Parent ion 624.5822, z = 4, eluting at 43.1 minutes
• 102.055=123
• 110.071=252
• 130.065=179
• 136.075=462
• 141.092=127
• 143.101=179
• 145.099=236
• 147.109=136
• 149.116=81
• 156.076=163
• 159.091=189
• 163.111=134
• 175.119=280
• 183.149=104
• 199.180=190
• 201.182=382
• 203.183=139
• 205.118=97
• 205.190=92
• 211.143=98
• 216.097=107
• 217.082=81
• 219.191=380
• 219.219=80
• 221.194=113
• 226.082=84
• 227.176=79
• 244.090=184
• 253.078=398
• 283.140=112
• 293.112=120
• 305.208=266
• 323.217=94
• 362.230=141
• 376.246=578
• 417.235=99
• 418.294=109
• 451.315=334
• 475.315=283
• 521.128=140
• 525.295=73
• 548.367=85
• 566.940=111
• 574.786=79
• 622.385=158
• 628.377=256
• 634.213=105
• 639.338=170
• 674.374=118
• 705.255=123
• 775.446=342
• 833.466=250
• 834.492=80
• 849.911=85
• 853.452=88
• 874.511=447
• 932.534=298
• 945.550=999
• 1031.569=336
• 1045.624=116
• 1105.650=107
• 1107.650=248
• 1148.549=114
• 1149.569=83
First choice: [+304.2054]-GYNFEK[+304.2054]PENYDELLR (prob. 30%)
Neutral mass: 2494.300 Da
Fragment ions:
ion	m/z
Y immonium	136.075
y1	175.119
b3	639.338
b1	362.230
E immonium	102.055
b6++	674.374
y9	1148.549
y9++	574.786
b2	525.295

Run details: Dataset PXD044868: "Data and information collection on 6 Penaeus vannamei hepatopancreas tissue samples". Derived from Penaeus vannamei. The peptides come from proteins digested with trypsin. Spectrometer: Q Exactive HF.